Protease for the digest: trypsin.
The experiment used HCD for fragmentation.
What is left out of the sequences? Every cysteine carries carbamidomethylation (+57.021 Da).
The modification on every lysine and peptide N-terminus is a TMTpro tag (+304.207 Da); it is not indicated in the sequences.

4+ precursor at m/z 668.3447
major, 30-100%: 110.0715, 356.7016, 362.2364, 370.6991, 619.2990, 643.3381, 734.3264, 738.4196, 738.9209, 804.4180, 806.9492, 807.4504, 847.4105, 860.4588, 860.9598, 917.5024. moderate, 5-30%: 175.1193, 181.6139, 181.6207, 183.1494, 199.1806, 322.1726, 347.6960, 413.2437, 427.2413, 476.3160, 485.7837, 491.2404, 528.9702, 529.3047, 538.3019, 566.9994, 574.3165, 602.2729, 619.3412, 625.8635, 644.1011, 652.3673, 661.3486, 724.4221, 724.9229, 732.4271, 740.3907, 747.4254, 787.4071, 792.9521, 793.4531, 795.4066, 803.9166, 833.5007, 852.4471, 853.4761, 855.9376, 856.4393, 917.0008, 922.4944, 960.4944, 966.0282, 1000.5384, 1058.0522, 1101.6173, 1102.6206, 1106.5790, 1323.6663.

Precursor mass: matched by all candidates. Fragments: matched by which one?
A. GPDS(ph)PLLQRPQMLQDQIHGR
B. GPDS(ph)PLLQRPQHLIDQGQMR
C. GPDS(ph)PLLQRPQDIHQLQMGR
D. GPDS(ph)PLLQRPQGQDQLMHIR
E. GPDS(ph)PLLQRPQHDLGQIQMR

Answer: B
Matched b and y ions stand at 7 for A, 13 for B, 8 for C, 8 for D and 9 for E.

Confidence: 0.99
Annotation:
imm(H): 110.0715
y(1): 175.1193
b(1): 362.2364
y(4): 491.2404
b(3): 574.3165
y(5)-NH3: 602.2729
y(5): 619.2990
b(9)-H3PO4++: 625.8635
b(4)-H3PO4: 643.3381
y(6): 734.3264
b(11)-H3PO4++: 738.4196
b(11)-H3PO4++ isotope: 738.9209
b(5)-H3PO4: 740.3907
b(11)++: 787.4071
y(13)-NH3++: 795.4066
y(13)++: 803.9166
y(13)++ isotope: 804.4180
b(12)-H3PO4++: 806.9492
b(12)-H3PO4++ isotope: 807.4504
y(7): 847.4105
b(6)-H3PO4: 853.4761
b(12)++: 855.9376
b(12)++ isotope: 856.4393
y(14)++: 860.4588
y(14)++ isotope: 860.9598
y(15)++: 917.0008
y(15)++ isotope: 917.5024
y(8): 960.4944